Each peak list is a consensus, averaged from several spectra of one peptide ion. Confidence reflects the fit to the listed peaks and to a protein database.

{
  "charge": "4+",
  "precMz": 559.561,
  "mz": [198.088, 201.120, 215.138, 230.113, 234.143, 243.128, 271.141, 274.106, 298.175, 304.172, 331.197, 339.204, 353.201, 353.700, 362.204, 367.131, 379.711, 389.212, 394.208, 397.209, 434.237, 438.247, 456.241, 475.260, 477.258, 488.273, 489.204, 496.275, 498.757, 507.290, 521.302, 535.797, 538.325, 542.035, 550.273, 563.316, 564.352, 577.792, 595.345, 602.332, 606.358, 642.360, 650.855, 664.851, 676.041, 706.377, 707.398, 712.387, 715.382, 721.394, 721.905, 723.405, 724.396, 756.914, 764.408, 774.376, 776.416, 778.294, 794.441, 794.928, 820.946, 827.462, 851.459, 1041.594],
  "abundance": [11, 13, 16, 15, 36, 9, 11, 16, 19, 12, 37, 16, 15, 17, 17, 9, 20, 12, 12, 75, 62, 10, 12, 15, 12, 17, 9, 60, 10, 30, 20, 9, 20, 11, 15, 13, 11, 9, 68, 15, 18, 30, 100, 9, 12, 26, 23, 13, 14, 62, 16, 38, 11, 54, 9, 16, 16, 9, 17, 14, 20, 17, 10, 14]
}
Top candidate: TIGDKKIAVDIETGAQVVYSK 99%
Theoretical neutral mass: 2234.2158 Da; Explained intensity: 49%; Residues whose order the peaks leave open: T1-I2, G3-D10, I11-E12, S20-K21
Fragment ions: 215.138 = b2 | 230.113 = internal TGA | 234.143 = y2 | 298.175 = y5^2+ | 353.201 = y6-H2O^2+ | 362.204 = y6^2+ | 389.212 = y7-NH3^2+ | 397.209 = y3 | 496.275 = y4 | 521.302 = b10^2+ | 595.345 = y5 | 642.360 = b12^2+ | 706.377 = y6-NH3 | 712.387 = b14-H2O^2+ | 721.394 = b14^2+ | 721.905 = b14^2+ iso1 | 723.405 = y6 | 724.396 = y6 iso1 | 756.914 = b15^2+ | 776.416 = y7-H2O | 794.441 = y7 | 820.946 = b16^2+ | 851.459 = y8 | 1041.594 = b10

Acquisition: In terms of species, the sample is from Zea mays. Fragmentation | CID.